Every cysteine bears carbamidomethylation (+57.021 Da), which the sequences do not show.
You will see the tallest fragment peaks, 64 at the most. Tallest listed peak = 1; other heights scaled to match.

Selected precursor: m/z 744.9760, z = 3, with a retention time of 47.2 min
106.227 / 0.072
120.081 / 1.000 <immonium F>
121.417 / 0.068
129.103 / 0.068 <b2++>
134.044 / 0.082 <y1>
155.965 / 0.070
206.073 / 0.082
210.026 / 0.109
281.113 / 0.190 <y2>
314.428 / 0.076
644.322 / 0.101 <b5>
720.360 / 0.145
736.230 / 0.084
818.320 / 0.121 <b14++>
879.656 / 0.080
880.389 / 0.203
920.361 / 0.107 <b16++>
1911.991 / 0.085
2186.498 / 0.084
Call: KKEEEPEESDDDM[Oxidation]GFGLFD (prob. 90%)
Modifications: oxidation on M13 | Elemental formula: C94H137N21O40S | Monoisotopic mass: 2231.9052 Da | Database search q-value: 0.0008

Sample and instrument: Enzyme used for proteolysis: trypsin. Setup: Q Exactive, HCD.